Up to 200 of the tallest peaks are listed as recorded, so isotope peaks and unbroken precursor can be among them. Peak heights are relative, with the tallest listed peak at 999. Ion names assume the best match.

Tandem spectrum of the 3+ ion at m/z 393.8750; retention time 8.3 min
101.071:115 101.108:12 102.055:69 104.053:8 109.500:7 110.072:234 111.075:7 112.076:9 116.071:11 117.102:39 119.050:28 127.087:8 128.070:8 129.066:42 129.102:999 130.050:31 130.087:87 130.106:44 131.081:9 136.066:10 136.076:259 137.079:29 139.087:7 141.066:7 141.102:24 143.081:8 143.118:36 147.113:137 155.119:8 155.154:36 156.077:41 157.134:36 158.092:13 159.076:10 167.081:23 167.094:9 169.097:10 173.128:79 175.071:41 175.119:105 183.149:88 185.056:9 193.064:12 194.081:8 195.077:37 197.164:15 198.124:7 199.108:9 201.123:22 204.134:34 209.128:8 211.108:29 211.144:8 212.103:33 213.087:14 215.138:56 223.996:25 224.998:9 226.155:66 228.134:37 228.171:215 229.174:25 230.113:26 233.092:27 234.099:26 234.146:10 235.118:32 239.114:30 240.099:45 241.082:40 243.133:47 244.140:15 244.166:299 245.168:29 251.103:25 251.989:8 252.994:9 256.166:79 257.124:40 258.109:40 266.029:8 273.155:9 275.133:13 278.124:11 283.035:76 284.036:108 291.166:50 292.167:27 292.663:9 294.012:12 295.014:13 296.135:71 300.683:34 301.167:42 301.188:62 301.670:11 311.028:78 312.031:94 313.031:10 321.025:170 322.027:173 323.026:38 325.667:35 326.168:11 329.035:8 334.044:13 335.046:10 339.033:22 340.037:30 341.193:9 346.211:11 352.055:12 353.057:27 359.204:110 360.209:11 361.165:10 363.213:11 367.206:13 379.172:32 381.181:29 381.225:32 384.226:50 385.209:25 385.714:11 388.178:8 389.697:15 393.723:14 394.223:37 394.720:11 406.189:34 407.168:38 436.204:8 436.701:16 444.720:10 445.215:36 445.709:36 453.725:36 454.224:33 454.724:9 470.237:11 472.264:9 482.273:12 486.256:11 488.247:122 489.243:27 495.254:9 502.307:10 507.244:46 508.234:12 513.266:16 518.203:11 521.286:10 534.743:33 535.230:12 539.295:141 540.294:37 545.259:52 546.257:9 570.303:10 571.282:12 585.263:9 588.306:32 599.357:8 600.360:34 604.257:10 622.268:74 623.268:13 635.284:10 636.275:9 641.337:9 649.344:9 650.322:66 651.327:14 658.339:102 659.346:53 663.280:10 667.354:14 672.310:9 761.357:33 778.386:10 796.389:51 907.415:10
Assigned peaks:
- imm Q, 101.071
- imm K, 101.108
- imm E, 102.055
- imm H, 110.072
- imm H 13C, 111.075
- a1, 129.102
- y1-NH3, 130.087
- a1 13C, 130.106
- y1, 147.113
- y2-H2O, 226.155
- a2, 228.171
- a2 13C, 229.174
- y2, 244.166
- y2 13C, 245.168
- b2, 256.166
- int(GTH-H2O), 278.124
- int(GTH), 296.135
- y6-NH3^2+, 325.667
- y6-NH3^2+ 13C, 326.168
- y3-H2O, 363.213
- y3, 381.225
- b3, 384.226
- y7-H2O^2+, 389.697
- y8-H2O^2+, 453.725
- y8-H2O^2+ 13C, 454.224
- y8-H2O^2+ 13C2, 454.724
- y4, 482.273
- b4-H2O, 495.254
- b4, 513.266
- y5-H2O, 521.286
- y5, 539.295
- y5 13C, 540.294
- y6-H2O, 649.344
- y6-NH3, 650.322
- y6-NH3 13C, 651.327
- y6, 667.354
- y7-H2O, 778.386
- y7, 796.389
Best hit: [Carbamidomethyl]-VVQEQGTHPK
Assignment confidence: 70%
Not ruled out: something else (confidence 30%)
Observed mass: 1178.603 Da

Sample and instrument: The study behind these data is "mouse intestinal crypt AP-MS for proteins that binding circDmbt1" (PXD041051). The origin of the sample is Mus musculus. Conditions of this sample: material: intestinal crypt protein extract; treatment: circDmbt1 RNA probe pull-down; extract: biotin RNA probe pull-down eluate. Protease: trypsin. Acquisition: HCD on Q Exactive.